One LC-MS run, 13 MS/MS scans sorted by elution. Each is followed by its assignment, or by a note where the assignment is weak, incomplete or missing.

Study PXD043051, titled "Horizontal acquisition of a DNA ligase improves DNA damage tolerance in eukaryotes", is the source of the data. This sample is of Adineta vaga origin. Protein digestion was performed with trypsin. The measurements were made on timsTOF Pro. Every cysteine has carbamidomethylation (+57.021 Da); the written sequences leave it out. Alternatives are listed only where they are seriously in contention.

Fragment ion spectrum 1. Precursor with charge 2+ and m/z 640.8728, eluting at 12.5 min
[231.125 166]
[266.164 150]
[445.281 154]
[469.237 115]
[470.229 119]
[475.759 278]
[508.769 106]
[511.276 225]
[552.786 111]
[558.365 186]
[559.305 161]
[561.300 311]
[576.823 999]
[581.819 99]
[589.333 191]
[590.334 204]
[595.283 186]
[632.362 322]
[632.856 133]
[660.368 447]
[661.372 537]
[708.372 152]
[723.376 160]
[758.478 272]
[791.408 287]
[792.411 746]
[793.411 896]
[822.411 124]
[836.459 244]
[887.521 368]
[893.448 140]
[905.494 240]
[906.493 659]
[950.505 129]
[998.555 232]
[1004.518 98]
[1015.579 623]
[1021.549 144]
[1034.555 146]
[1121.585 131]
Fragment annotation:
b2+	266.164
y4+	445.281
b8++	475.759
b9++	511.276
y5+	558.365
b10-NH3++	559.305
y10++	576.823
prec-NH3++	632.362
b6+	723.376
y7+	758.478
b7+	836.459
y8+	887.521
b8+	950.505
y9-NH3+	998.555
b9-NH3+	1004.518
y9+	1015.579
b9+	1021.549
Best hit: KHQETVINALK
Estimated confidence: confident, 99%

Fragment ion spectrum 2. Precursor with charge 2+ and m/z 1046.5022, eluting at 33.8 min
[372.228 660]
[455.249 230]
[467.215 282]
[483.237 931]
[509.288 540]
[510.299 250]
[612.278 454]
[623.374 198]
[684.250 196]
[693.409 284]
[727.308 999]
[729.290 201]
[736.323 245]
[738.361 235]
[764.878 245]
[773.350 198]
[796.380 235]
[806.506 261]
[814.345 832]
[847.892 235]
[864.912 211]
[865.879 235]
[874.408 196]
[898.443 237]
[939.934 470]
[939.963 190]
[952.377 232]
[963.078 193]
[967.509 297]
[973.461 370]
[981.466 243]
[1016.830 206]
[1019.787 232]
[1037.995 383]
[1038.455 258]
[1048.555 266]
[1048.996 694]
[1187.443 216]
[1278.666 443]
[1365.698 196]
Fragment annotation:
y3+	372.228
a4+	455.249
b4+	483.237
y4+	509.288
b5+	612.278
y6+	693.409
b6+	727.308
y14-H2O++	796.380
b7+	814.345
y15-H2O++	864.912
b17++	973.461
prec-NH3++	1037.995
y11+	1278.666
y12+	1365.698
Best hit: TIMHEDSPTNCLAIHPQK
Estimated confidence: probable, 90%

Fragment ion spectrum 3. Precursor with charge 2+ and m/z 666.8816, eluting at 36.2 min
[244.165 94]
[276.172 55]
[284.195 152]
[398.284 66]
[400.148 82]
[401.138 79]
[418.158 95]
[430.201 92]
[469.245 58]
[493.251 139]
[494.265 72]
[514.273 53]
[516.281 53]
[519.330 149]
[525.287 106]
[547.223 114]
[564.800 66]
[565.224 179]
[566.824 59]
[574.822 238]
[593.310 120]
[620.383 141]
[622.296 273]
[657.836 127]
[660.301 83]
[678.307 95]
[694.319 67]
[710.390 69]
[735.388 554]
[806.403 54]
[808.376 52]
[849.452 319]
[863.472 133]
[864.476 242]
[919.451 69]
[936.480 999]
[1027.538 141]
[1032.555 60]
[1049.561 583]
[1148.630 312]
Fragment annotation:
y2+	244.165
int. FK	276.172
b3+	284.195
int. SNDT	418.158
y9-H2O++	516.281
y4+	519.330
y9++	525.287
y10++	574.822
y5+	620.383
y7+	849.452
y8-NH3+	919.451
y8+	936.480
y9-NH3+	1032.555
y9+	1049.561
y10+	1148.630
Best hit: AIVISNDTFKPK
Estimated confidence: possible, 50%
Alternatives: AIVLSNDTFKPK [possible, 50%]

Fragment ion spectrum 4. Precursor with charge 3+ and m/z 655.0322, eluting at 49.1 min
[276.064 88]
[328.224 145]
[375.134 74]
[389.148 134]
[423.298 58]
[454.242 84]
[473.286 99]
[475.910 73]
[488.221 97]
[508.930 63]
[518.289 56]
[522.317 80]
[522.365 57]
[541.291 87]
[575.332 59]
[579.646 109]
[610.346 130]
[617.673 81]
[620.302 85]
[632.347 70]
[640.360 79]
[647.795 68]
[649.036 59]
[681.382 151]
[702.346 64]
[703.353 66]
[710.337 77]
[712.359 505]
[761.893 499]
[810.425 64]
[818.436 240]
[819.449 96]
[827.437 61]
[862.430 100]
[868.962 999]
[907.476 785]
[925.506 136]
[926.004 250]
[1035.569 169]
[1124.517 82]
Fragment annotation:
int. CD	276.064
b3+	328.224
int. VCD	375.134
int. CDI	389.148
b4-H2O+	423.298
y8++	454.242
y4+	473.286
int. LVCD	488.221
y9++	518.289
b5-H2O+	522.365
y15+++	579.646
y5+	610.346
y11++	632.347
prec-H2O+++	649.036
y6+	681.382
y12-H2O++	703.353
y12++	712.359
y13++	761.893
y7+	810.425
y14++	818.436
y15++	868.962
y8+	907.476
y16++	925.506
y16++ iso1	926.004
y9+	1035.569
Best hit: IITLVCDIKPEAHINAR
Estimated confidence: confident, 99%

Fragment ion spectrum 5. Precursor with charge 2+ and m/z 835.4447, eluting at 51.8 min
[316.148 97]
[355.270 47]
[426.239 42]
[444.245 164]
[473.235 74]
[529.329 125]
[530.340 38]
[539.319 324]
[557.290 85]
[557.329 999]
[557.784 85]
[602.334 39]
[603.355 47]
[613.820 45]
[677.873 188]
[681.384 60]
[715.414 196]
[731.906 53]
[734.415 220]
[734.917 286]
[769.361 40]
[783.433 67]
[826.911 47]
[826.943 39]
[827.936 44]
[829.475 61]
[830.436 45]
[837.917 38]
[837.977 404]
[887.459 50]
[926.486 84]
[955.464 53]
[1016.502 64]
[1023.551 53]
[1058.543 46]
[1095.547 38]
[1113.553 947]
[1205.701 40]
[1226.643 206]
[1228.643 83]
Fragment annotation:
b3+	316.148
int. IKL	355.270
b4-H2O+	426.239
b4+	444.245
b5-H2O+	539.319
y10++	557.290
b5+	557.329
y5+	602.334
y11++	613.820
y12++	677.873
y6+	715.414
y13++	734.415
y13++ iso1	734.917
b7+	783.433
prec-NH3++	826.943
y7+	830.436
y8+	887.459
b9+	955.464
y9+	1016.502
y10-H2O+	1095.547
y10+	1113.553
y11+	1226.643
Best hit: SDIKLPEGDLGQEIR
Estimated confidence: confident, 99%

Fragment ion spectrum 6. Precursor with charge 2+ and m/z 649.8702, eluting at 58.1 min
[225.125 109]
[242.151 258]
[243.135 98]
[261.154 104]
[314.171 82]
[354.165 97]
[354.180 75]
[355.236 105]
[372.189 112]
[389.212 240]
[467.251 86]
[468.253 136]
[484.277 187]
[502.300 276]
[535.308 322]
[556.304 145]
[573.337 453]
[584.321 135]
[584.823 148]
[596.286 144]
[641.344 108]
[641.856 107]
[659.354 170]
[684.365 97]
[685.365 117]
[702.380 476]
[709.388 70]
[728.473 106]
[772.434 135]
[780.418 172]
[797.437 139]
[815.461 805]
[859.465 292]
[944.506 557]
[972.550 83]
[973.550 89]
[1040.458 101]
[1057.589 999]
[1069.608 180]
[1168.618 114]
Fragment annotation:
b2-NH3+	225.125
b2+	242.151
int. LE	243.135
y2+	261.154
int. LEA	314.171
b3+	355.236
y3-NH3+	372.189
y3+	389.212
b4-NH3+	467.251
b4+	484.277
y4+	502.300
y5-NH3+	556.304
y5+	573.337
y10-H2O++	584.321
y10-NH3++	584.823
y6-H2O+	684.365
y6+	702.380
b6-NH3+	709.388
b7-NH3+	780.418
b7+	797.437
y7+	815.461
y8+	944.506
y9+	1057.589
y10-NH3+	1168.618
Best hit: LQLELEALQNK
Estimated confidence: confident, 99%

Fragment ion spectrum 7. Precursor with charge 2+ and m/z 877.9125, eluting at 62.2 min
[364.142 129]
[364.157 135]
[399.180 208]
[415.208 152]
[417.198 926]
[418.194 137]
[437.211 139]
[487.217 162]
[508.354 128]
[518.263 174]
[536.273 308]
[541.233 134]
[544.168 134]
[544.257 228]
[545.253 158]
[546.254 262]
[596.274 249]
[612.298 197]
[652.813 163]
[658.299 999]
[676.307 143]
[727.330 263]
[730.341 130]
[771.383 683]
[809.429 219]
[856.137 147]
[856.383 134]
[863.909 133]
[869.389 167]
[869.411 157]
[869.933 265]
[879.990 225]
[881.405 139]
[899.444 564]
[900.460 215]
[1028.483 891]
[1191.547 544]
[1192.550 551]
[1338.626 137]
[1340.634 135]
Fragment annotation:
y3+	415.208
b4+	417.198
int. TFYE	541.233
y4+	544.257
b5-H2O+	546.254
y9++	596.274
y5+	658.299
b6+	727.330
y6+	771.383
b7+	856.383
prec-NH3++	869.389
y7+	899.444
y8+	1028.483
y9+	1191.547
y9+ iso1	1192.550
y10+	1338.626
Best hit: SLDTFYEQINEHMK
Estimated confidence: confident, 99%

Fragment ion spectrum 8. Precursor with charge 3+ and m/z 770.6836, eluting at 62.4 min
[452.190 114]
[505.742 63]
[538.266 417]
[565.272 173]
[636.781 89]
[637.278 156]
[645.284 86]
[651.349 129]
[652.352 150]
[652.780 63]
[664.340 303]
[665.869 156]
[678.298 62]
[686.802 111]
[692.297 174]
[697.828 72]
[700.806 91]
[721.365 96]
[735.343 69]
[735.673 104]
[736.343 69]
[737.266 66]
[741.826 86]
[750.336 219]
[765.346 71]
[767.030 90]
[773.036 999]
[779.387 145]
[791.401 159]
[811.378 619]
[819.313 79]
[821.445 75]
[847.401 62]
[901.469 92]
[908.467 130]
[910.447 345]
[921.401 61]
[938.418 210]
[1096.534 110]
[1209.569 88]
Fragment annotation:
b4+	452.190
y4+	538.266
b5+	565.272
b12++	636.781
y5+	651.349
b6+	664.340
b13-NH3++	692.297
b13++	700.806
b7+	721.365
b14-NH3++	741.826
b14++	750.336
y6+	811.378
y7+	910.447
b9-NH3+	921.401
b9+	938.418
y10+	1209.569
Best hit: DAHQLVGGCYNGQVCIFDTR
Estimated confidence: confident, 99%

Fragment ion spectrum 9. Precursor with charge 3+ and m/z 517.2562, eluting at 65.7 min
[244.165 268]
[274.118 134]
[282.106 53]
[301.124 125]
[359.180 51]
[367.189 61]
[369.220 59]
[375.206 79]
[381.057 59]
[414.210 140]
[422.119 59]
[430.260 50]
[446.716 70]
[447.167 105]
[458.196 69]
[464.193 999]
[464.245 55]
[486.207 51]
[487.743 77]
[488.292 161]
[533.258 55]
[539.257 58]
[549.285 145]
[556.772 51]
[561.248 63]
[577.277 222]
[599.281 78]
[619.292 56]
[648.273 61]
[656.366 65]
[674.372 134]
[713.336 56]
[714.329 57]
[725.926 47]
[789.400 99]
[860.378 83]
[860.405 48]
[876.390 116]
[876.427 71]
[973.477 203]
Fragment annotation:
y2+	244.165
y3+	375.206
b3+	464.193
y4+	488.292
a4+	549.285
b4+	577.277
int. PSDWL	599.281
y5+	674.372
y6+	789.400
b7+	876.390
y7+	876.427
y8+	973.477
Best hit: YYHIPSDWLMPK
Estimated confidence: confident, 99%

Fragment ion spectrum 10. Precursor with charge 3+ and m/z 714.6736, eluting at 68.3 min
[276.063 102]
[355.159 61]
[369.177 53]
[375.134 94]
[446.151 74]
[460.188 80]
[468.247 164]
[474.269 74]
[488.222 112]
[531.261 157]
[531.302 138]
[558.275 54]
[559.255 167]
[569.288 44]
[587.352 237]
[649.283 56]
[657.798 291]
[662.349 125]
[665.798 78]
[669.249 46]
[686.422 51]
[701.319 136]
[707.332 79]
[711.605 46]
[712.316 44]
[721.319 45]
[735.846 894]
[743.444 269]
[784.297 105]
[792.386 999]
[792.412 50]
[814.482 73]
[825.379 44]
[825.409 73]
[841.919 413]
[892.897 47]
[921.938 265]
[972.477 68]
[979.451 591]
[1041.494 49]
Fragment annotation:
int. DC	276.063
int. DCV	375.134
b4+	460.188
a5+	531.261
y4+	531.302
b5+	559.255
y10-NH3++	649.283
y10++	657.798
y11++	707.332
y12++	735.846
int. PCYFTD	784.297
y13++	792.386
y14++	841.919
y15++	921.938
y16++	979.451
Best hit: AIDCVIGVPCYFTDAERR
Estimated confidence: probable, 90%

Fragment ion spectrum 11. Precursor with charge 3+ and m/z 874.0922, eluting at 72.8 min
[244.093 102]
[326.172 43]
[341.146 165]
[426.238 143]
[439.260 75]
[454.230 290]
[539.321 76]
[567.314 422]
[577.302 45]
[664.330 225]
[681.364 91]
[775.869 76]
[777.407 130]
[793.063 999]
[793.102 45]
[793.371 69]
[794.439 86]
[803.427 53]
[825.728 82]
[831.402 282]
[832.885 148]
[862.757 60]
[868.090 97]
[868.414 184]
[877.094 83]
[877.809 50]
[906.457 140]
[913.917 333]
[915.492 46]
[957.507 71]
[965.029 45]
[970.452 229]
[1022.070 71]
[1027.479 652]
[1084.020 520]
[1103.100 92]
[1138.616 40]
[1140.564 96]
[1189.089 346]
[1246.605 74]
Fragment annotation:
b3+	244.093
int. DPI	326.172
b4+	341.146
a5+	426.238
b5+	454.230
a6+	539.321
b6+	567.314
b7-NH3+	664.330
b7+	681.364
y20+++	793.063
b8+	794.439
y21+++	831.402
prec-H2O+++	868.090
prec-NH3+++	868.414
b16++	906.457
y15++	913.917
y16++	970.452
y17++	1027.479
y18++	1084.020
y19++	1140.564
y20++	1189.089
y21++	1246.605
Best hit: GADPILNLFNDRDEQIESM[Oxidation]GIEK
Estimated confidence: probable, 90%

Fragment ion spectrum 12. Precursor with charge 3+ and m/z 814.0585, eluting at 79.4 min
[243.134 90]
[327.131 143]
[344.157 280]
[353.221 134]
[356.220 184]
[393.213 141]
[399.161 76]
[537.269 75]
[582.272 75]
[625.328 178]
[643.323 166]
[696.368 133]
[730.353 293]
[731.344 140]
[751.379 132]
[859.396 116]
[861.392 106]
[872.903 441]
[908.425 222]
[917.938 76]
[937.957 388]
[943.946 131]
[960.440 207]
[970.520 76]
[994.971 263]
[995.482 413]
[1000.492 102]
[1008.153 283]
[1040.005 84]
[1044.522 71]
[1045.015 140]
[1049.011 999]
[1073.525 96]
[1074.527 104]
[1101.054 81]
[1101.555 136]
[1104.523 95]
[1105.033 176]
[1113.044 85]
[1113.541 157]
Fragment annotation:
b3-NH3+	327.131
b3+	344.157
int. PIAA	353.221
y9++	537.269
b6+	625.328
y5+	643.323
b7+	696.368
y6+	730.353
y12++	731.344
y7+	859.396
y14++	872.903
y15++	908.425
y16++	943.946
y8+	960.440
y17++	1000.492
y18-H2O++	1040.005
y18++	1049.011
y9+	1073.525
y9+ iso1	1074.527
y19-NH3++	1104.523
y19-NH3++ iso1	1105.033
y19++	1113.044
y19++ iso1	1113.541
Best hit: SQQPIAAPWDLCITESPFDHK
Estimated confidence: confident, 99%

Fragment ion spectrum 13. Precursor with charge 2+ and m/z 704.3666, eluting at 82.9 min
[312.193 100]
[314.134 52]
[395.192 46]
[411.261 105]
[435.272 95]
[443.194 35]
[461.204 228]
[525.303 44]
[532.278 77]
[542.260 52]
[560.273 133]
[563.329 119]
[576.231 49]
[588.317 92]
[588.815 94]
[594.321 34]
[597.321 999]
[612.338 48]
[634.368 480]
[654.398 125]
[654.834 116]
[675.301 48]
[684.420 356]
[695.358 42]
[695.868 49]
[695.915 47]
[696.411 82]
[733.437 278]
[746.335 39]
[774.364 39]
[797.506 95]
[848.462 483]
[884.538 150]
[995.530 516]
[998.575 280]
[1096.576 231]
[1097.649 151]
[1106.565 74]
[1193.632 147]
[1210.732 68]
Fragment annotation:
int. DPT	314.134
b4-H2O+	395.192
y3+	435.272
int. DPTF	461.204
a5+	532.278
b5-H2O+	542.260
b5+	560.273
y4+	563.329
y10-H2O++	588.317
y10-H2O++ iso1	588.815
y10++	597.321
y5+	634.368
y11++	654.834
b6+	675.301
prec-H2O++	695.358
y6+	733.437
b7+	774.364
y7+	848.462
y8+	995.530
y9+	1096.576
y10+	1193.632
Best hit: VDPTFDVAQFIR
Estimated confidence: possible, 50%
Alternatives: VDPTFDVAQFLR [possible, 50%]